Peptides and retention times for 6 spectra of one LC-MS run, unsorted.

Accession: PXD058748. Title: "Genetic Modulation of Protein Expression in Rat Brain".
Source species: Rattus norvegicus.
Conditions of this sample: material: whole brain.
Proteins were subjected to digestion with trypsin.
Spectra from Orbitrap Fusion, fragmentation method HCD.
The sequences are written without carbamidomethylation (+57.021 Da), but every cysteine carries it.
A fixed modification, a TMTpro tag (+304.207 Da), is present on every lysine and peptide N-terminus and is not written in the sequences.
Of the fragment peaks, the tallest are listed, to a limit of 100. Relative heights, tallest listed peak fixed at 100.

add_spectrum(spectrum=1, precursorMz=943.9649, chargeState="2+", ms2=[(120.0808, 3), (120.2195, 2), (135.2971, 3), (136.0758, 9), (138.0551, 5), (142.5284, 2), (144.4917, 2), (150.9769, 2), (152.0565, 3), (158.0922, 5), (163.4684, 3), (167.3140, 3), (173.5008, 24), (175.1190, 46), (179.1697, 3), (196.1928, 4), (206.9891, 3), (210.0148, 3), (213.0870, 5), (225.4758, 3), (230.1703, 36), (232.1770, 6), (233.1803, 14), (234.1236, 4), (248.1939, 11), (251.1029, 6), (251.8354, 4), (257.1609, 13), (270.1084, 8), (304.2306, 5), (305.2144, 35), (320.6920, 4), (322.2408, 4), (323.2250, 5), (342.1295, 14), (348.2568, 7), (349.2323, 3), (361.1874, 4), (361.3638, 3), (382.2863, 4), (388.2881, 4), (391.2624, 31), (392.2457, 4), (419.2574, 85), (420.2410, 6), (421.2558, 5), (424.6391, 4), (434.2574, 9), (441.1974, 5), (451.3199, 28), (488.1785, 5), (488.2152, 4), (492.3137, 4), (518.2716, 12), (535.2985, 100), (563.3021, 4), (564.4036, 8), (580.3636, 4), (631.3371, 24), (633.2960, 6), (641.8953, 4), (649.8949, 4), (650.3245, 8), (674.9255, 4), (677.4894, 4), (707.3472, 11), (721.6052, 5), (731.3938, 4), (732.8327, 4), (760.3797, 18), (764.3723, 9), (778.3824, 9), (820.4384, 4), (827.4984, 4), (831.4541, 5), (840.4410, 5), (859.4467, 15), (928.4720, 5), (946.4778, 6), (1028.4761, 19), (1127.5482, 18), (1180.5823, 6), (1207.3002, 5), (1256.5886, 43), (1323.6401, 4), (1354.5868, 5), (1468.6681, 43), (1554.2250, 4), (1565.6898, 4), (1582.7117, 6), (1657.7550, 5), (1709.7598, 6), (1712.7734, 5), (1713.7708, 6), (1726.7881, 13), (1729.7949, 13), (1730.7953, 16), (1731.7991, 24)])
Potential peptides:
  NPDEVSYAGDNFVR (99%)
Fragment matches:
120.0808,imm. F
136.0758,imm. Y
158.0922,y1-NH3
175.1190,y1
213.0870,int(PD)
251.1029,int(SY)
257.1609,y2-NH3
305.2144,intact tag
342.1295,int(PDE)
361.1874,int(NFV)
391.2624,a1
419.2574,b1
421.2558,y3
441.1974,int(PDEV)
518.2716,y4-NH3
535.2985,y4
631.3371,b3
633.2960,y5-NH3
650.3245,y5
707.3472,y6
760.3797,b4
778.3824,y7
831.4541,a5
859.4467,b5
928.4720,b6-H2O
946.4778,b6
1028.4761,y9
1127.5482,y10
1180.5823,b8
1256.5886,y11
1354.5868,y12-NH3
1468.6681,y13
Elution time: 47.6 minutes

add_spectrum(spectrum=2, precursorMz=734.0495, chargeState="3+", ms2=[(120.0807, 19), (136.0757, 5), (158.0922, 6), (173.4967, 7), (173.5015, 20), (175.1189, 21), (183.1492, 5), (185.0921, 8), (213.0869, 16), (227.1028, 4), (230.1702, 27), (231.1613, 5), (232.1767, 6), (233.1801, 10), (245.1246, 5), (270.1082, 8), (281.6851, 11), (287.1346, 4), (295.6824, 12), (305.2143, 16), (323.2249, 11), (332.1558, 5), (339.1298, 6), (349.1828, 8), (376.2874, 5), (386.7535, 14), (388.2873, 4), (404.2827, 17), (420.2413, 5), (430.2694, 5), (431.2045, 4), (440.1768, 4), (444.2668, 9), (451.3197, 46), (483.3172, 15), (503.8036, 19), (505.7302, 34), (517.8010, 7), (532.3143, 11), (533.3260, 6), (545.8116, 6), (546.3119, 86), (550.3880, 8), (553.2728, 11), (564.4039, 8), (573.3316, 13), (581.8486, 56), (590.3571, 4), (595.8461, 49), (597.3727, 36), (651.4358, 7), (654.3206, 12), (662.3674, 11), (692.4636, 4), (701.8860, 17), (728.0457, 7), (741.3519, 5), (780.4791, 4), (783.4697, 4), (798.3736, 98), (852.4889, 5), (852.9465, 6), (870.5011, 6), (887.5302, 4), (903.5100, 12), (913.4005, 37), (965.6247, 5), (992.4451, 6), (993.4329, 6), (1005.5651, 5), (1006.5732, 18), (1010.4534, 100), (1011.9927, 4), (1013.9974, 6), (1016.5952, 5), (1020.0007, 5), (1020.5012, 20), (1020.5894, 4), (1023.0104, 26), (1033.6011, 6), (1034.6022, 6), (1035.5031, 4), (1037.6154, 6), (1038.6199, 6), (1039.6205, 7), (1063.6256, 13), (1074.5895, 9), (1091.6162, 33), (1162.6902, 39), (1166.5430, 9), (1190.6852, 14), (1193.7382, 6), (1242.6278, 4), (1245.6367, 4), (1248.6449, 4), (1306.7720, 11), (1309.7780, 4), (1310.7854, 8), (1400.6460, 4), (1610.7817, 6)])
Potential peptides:
  REPLSFGVPDGSTGFSSR (99%)
Fragment matches:
120.0807,imm. F
158.0922,y1-NH3
175.1189,y1
185.0921,int(PD-CO)
213.0869,int(PD)
227.1028,int(EP)
231.1613,b1 2+
245.1246,y2-NH3
270.1082,int(PDG)
295.6824,b2 2+
305.2143,intact tag
332.1558,y3-NH3
349.1828,y3
444.2668,b5 2+
505.7302,y10 2+
517.8010,b6 2+
546.3119,b7 2+
553.2728,y5
573.3316,b2-NH3
590.3571,b2
595.8461,b8 2+
654.3206,y6
701.8860,b10 2+
728.0457,prec-H2O 3+
741.3519,y7
783.4697,b4-NH3
798.3736,y8
852.9465,b14 2+
870.5011,b5-NH3
887.5302,b5
913.4005,y9
992.4451,y10-H2O
993.4329,y10-NH3
1010.4534,y10
1034.6022,b6
1063.6256,a7
1074.5895,b7-NH3
1091.6162,b7
1162.6902,a8
1166.5430,y12
1190.6852,b8
1400.6460,y14
1610.7817,y16
Elution time: 60.4 minutes

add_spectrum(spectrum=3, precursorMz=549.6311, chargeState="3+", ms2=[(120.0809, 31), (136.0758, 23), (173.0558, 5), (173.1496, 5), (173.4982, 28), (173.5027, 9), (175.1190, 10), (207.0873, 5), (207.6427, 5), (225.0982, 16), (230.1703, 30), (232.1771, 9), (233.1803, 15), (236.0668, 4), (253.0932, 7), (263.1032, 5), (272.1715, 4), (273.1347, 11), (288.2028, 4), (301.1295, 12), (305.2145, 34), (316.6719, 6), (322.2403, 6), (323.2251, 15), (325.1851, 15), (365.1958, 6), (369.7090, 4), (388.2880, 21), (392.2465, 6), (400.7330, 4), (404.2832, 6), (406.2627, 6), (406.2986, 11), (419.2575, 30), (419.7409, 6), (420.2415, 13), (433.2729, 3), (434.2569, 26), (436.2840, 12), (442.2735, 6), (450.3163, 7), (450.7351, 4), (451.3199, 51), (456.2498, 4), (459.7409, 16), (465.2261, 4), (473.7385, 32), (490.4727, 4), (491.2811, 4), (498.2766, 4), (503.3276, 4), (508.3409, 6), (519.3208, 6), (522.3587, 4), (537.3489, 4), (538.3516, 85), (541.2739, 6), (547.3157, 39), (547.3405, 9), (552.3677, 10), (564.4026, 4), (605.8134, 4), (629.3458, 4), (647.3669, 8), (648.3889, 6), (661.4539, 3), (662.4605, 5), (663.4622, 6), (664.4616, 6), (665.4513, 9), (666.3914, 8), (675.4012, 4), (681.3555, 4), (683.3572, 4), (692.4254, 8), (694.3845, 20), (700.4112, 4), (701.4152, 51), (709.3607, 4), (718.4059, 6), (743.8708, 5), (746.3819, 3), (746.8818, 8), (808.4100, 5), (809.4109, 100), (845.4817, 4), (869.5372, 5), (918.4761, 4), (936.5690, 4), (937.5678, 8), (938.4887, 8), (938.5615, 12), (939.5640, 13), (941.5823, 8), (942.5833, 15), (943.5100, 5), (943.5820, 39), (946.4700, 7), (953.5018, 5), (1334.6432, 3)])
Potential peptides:
  NQFDHYSK (99%)
Fragment matches:
120.0809,imm. F
136.0758,imm. Y
225.0982,int(DH-CO)
253.0932,int(DH)
263.1032,int(FD)
273.1347,int(HY-CO)
301.1295,int(HY)
305.2145,intact tag
419.2575,b1
419.7409,y4 2+
451.3199,y1
465.2261,b5-NH3 2+
473.7385,b5 2+
519.3208,a2
538.3516,y2
547.3157,b2
605.8134,y7-H2O 2+
666.3914,a3
694.3845,b3
701.4152,y3
809.4109,b4
918.4761,a5
946.4700,b5
953.5018,y5
Elution time: 26.9 minutes

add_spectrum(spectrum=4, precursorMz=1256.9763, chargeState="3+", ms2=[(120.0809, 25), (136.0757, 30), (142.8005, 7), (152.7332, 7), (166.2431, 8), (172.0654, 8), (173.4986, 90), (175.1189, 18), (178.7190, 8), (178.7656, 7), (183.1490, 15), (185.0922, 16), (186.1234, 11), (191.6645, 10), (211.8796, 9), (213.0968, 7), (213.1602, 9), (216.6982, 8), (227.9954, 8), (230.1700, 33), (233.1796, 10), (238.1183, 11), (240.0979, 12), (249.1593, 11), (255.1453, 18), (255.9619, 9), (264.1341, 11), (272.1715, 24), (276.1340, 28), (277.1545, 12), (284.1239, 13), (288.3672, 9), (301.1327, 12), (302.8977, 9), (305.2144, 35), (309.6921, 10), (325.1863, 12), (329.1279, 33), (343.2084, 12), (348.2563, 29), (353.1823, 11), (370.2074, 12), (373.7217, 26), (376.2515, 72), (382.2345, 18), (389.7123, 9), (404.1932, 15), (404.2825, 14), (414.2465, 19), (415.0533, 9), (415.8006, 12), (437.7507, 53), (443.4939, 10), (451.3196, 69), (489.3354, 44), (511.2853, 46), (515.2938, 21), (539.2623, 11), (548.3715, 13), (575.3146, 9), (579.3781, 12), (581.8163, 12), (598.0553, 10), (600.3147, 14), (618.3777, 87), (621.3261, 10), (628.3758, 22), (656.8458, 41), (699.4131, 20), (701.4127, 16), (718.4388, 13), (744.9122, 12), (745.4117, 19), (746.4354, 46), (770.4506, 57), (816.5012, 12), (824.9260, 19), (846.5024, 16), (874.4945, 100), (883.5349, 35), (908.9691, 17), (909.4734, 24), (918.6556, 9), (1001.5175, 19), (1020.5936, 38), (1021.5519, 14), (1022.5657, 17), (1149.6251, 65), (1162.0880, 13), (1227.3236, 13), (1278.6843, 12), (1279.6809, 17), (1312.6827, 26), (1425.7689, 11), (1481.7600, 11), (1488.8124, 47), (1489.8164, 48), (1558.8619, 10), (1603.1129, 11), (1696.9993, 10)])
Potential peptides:
  ALEQQFQYILDDPSPACPLEEHLAALTAAPR (99%)
Fragment matches:
120.0809,imm. F
136.0757,imm. Y
175.1189,y1
185.0922,int(PS)
249.1593,int(YI-CO)
255.1453,y2-NH3
272.1715,y2
276.1340,int(QF)
277.1545,int(YI)
305.2144,intact tag
329.1279,int(PAC)
343.2084,y3
348.2563,a1
353.1823,int(PSPA)
376.2515,b1
404.1932,int(QQF)
414.2465,y4
489.3354,b2
515.2938,y5
539.2623,int(PACPL)
618.3777,b3
628.3758,y6
699.4131,y7
718.4388,a4
744.9122,y14 2+
745.4117,y14 2+ isotope
746.4354,b4
770.4506,y8
824.9260,y15 2+
846.5024,a5
874.4945,b5
883.5349,y9
908.9691,y17 2+
909.4734,y17 2+ isotope
1020.5936,y10
1149.6251,b7
1278.6843,y12
1279.6809,y12 isotope
1312.6827,b8
1425.7689,b9
1488.8124,y14
1489.8164,y14 isotope
Elution time: 100.3 minutes

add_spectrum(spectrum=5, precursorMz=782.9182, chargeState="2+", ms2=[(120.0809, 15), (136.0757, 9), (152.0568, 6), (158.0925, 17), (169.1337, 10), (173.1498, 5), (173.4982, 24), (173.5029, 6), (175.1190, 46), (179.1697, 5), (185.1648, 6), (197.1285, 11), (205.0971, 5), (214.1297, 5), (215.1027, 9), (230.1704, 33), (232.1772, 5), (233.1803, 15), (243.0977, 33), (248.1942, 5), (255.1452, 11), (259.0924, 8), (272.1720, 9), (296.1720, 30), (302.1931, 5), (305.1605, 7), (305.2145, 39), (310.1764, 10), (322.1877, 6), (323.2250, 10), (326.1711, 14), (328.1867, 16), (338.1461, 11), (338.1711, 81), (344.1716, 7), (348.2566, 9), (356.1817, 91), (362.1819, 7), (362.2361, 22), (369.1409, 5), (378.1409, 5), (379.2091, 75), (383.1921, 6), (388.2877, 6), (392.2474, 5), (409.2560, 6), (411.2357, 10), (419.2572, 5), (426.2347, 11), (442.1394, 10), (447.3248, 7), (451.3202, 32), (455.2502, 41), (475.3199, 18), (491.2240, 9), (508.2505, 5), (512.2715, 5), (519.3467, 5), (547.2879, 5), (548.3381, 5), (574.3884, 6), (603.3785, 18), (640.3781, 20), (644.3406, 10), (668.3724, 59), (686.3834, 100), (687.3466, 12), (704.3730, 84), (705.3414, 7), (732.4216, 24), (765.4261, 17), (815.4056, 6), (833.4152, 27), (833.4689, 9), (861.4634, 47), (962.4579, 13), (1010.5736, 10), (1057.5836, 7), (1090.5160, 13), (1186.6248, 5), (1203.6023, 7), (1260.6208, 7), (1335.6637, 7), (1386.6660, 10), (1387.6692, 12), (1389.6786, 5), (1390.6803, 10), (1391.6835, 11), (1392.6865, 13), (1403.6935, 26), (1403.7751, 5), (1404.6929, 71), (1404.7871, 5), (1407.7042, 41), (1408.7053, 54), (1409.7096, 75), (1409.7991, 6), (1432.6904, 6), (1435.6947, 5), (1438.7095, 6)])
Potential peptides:
  GLQEEPVEGFR (99%)
Fragment matches:
120.0809,imm. F
158.0925,y1-NH3
175.1190,y1
305.1605,y2-NH3
305.2145,intact tag
322.1877,y2
326.1711,int(EPV)
362.1819,y3-NH3
362.2361,b1
379.2091,y3
383.1921,int(PVEG)
447.3248,a2
475.3199,b2
491.2240,y4-NH3
508.2505,y4
603.3785,b3
687.3466,y6-NH3
704.3730,y6
732.4216,b4
815.4056,y7-H2O
833.4152,y7
833.4689,a5
861.4634,b5
962.4579,y8
1057.5836,b7
1090.5160,y9
1186.6248,b8
1203.6023,y10
Elution time: 45.6 minutes

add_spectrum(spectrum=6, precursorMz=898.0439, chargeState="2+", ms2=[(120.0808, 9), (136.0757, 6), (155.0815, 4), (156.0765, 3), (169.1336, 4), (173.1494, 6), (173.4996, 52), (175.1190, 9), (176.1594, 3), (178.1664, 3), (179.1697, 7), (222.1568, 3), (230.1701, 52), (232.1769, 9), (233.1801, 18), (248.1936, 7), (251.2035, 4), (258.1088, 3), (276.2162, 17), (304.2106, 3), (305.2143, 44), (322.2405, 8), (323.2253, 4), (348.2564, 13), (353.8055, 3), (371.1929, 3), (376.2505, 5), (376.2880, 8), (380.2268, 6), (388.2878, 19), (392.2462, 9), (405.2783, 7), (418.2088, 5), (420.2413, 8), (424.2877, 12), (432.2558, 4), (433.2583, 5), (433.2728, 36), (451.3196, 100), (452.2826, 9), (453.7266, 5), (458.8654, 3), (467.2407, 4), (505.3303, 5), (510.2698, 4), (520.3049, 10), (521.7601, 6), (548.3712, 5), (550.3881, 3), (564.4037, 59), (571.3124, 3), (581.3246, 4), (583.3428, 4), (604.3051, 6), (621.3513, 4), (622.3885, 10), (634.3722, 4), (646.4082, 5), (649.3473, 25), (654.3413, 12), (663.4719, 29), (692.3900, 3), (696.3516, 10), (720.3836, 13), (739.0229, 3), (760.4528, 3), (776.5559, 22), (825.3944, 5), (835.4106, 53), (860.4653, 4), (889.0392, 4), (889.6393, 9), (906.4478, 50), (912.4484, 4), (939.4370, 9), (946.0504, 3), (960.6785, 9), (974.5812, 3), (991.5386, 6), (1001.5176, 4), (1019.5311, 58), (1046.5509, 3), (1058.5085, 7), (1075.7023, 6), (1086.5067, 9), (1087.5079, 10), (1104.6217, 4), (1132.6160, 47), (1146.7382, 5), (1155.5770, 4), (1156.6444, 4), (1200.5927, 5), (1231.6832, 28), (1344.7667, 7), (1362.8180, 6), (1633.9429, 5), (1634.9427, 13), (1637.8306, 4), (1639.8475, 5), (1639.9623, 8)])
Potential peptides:
  QSEADALLVLK (99%)
Fragment matches:
258.1088,int(ADA)
305.2143,intact tag
371.1929,int(ADAL)
405.2783,a1
433.2728,b1
451.3196,y1
520.3049,b2
564.4037,y2
621.3513,a3
649.3473,b3
663.4719,y3
692.3900,a4
720.3836,b4
776.5559,y4
835.4106,b5
889.0392,prec-H2O 2+
889.6393,y5
906.4478,b6
960.6785,y6
991.5386,a7
1001.5176,b7-H2O
1019.5311,b7
1075.7023,y7
1104.6217,a8
1132.6160,b8
1146.7382,y8
1231.6832,b9
1344.7667,b10
1362.8180,y10
Elution time: 85.3 minutes